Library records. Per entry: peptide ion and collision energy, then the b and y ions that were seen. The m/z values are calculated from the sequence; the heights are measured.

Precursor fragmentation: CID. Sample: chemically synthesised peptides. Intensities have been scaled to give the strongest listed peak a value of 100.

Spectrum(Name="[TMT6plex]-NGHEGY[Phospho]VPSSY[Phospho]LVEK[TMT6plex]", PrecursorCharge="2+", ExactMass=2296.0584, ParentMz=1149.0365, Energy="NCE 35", mz_values=[344.213,376.276,401.235,505.318,538.294,604.387,625.774,665.846,667.336,669.290,717.471,724.358,787.361,847.347,880.393,948.923,960.500,961.402,967.387,977.434,1047.532,1066.456,1134.565,1163.508,1231.617,1250.540,1330.686,1573.715,1580.602,1630.737,1693.686,1792.755,1896.838,1921.797,1953.860], intensity_values=[3.0,31.0,8.0,15.0,13.0,11.0,2.0,1.0,29.0,1.0,14.0,5.0,1.0,6.0,6.0,9.0,13.0,4.0,26.0,5.0,18.0,100.0,12.0,1.0,95.0,6.0,14.0,3.0,3.0,18.0,8.0,9.0,2.0,16.0,7.0], assignment=["b1","y1","b2","y2","b3","y3","b9^2","y9^2","b4","b10^2","y4","b5","y10^2","b12^2","y12^2","y13^2","y5","b14^2","b6","y14^2","y6","b7","y7","b8","y8","b9","y9","y10","b11","y11","b12","b13","y13","b14","y14"])

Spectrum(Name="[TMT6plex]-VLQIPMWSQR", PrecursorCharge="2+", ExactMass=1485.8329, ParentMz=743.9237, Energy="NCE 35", mz_values=[303.178,329.239,390.210,402.695,442.323,459.237,570.381,576.289,683.465,707.329,780.518,804.382,911.559,917.466,1045.525,1097.638,1158.609,1184.670,1312.729], intensity_values=[1.0,33.0,3.0,1.0,24.0,4.0,83.0,5.0,75.0,4.0,3.0,100.0,19.0,31.0,33.0,9.0,60.0,4.0,5.0], assignment=["y2","b1","y3","y6^2","b2","y7^2","b3","y4","b4","y5","b5","y6","b6","y7","y8","b7","y9","b8","b9"])

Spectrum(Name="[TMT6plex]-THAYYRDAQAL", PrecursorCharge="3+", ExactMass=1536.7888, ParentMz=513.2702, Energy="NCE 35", mz_values=[203.139,234.642,270.161,331.198,351.692,433.224,468.277,535.767,539.314,568.788,604.307,668.336,673.363,703.854,836.426,999.489], intensity_values=[10.0,7.1,10.0,1.4,10.0,1.4,17.1,4.3,7.1,7.1,7.1,87.1,2.9,100.0,7.1,4.3], assignment=["y2","b2^2","b3^2","y3","b4^2","b5^2","b2","y9^2","b3","b7^2","b8^2","b9^2","y6","b10^2","y7","y8"])

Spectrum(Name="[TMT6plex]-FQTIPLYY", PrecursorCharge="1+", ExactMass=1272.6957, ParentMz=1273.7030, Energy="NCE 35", mz_values=[377.239,505.297,555.281,606.345,719.429,816.482,929.566,1092.629], intensity_values=[6.0,21.0,3.0,41.0,100.0,3.0,13.0,13.0], assignment=["b1","b2","y4","b3","b4","b5","b6","b7"])

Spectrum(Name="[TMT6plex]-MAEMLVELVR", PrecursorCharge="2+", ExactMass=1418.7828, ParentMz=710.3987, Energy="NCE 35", mz_values=[274.187,361.211,387.271,432.248,516.314,561.290,615.382,692.331,728.466,805.415,859.507,904.483,988.550,1033.526,1059.587,1146.610,1245.678], intensity_values=[4.0,41.0,45.0,25.0,15.0,58.0,22.0,59.0,22.0,79.0,54.0,52.0,31.0,100.0,70.0,44.0,33.0], assignment=["y2","b1","y3","b2","y4","b3","y5","b4","y6","b5","y7","b6","y8","b7","y9","b8","b9"])

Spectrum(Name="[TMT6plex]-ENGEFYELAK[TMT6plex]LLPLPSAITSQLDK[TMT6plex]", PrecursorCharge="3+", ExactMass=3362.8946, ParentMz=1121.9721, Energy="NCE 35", mz_values=[376.276,473.256,491.303,604.387,644.869,659.320,732.445,749.938,806.388,819.477,820.440,863.022,876.982,920.525,933.524,969.452,982.051,1033.609,1038.593,1041.651,1077.169,1087.119,1098.494,1104.646,1130.635,1133.711,1166.154,1191.678,1198.232,1211.578,1222.696,1273.219,1279.764,1282.615,1288.731,1316.736,1353.298,1380.765,1401.815,1417.820,1437.307,1446.330,1494.820,1498.868,1503.352,1611.952,1639.873,1725.036,1752.957,1866.041], intensity_values=[7.0,2.0,2.0,3.0,3.0,4.0,2.0,1.0,7.0,7.0,33.0,7.0,61.0,8.0,100.0,2.0,5.0,6.0,47.0,5.0,7.0,3.0,4.0,5.0,1.0,3.0,4.0,2.0,1.0,4.0,5.0,3.0,2.0,4.0,35.0,2.0,5.0,3.0,3.0,1.0,2.0,2.0,16.0,86.0,5.0,11.0,2.0,4.0,3.0,9.0], assignment=["y1","b2","y2","y3","y10^2","b4","y4","y12^2","b5","y5","b10^2","y14^2","b11^2","y6","b12^2","b6","b13^2","y7","b14^2","y15^2","y16^2","b15^2","b7","y8","b16^2","y17^2","b17^2","y9","y18^2","b8","b18^2","b19^2","y19^2","b9","y10","b20^2","y20^2","b21^2","y11","y21^2","b22^2","y22^2","b23^2","y12","y23^2","y13","b10","y14","b11","b12"])

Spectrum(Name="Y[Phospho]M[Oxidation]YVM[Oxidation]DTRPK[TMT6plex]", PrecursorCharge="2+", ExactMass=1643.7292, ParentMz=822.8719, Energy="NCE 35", mz_values=[376.276,391.072,423.256,473.328,496.773,546.308,554.136,586.711,627.839,629.430,635.238,653.204,701.357,730.477,800.240,845.504,915.266,992.540,1016.314,1091.608,1172.415,1254.671,1269.468], intensity_values=[45.0,8.0,3.0,51.0,12.0,15.0,11.0,3.0,19.0,14.0,5.0,18.0,5.0,100.0,21.0,12.0,22.0,11.0,2.0,6.0,11.0,2.0,5.0], assignment=["y1","b2","y5^2","y2","y6^2","y7^2","b3","b8^2","y8^2","y3","b9^2","b4","y9^2","y4","b5","y5","b6","y6","b7","y7","b8","y8","b9"])

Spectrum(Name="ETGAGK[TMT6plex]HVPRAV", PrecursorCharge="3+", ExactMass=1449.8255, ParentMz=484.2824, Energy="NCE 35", mz_values=[271.176,339.706,345.224,359.156,387.221,416.178,442.277,455.751,505.285,518.335,541.346,546.846,582.364,610.875,631.862,661.399,667.381,678.405,773.435], intensity_values=[1.0,12.0,1.0,2.0,3.0,4.0,100.0,28.0,52.0,5.0,22.0,23.0,5.0,24.0,2.0,3.0,2.0,16.0,4.0], assignment=["y5^2","y6^2","y3","b4","b6^2","b5","y4","b7^2","b8^2","y7^2","y5","y8^2","y9^2","y10^2","b10^2","y11^2","b11^2","y6","b6"])

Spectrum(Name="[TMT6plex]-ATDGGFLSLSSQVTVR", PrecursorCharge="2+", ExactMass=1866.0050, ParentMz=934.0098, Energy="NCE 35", mz_values=[301.207,375.235,402.255,445.259,474.303,517.282,574.303,602.362,631.325,675.872,689.394,733.386,776.426,778.393,783.910,889.510,891.477,976.542,978.509,1089.626,1091.593,1178.625,1236.695,1265.657,1293.716,1350.738,1393.716,1465.765,1492.785,1566.812,1593.832,1692.901], intensity_values=[6.0,3.0,6.0,3.0,5.0,73.0,4.0,4.0,9.0,2.0,7.0,1.0,15.0,26.0,2.0,13.0,27.0,27.0,14.0,17.0,10.0,7.0,7.0,4.0,7.0,100.0,6.0,9.0,8.0,12.0,4.0,5.0], assignment=["b1","y3","b2","y8^2","y4","b3","b4","y5","b5","y13^2","y6","y14^2","y7","b6","y15^2","y8","b7","y9","b8","y10","b9","b10","y11","b11","y12","y13","b12","y14","b13","y15","b14","b15"])

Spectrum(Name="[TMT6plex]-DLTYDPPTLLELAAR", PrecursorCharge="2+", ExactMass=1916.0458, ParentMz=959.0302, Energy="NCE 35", mz_values=[345.197,430.277,458.281,559.329,722.392,837.419,886.536,983.588,1080.641,1195.668,1358.731,1459.779,1487.783,1572.863,1600.867,1742.941], intensity_values=[4.0,3.0,3.0,5.0,4.0,100.0,2.0,1.0,96.0,3.0,3.0,2.0,1.0,1.0,1.0,1.0], assignment=["b1","y4","b2","b3","b4","b5","y8","y9","y10","y11","y12","y13","b11","y14","b12","b14"])

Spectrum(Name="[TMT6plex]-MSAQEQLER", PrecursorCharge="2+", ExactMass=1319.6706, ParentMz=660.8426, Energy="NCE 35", mz_values=[304.162,361.211,417.246,448.243,519.280,545.304,674.347,776.381,802.405,873.442,904.440,960.474,1017.524,1146.566], intensity_values=[3.0,30.0,5.0,20.0,34.0,64.0,11.0,91.0,15.0,28.0,71.0,100.0,37.0,78.0], assignment=["y2","b1","y3","b2","b3","y4","y5","b5","y6","y7","b6","y8","b7","b8"])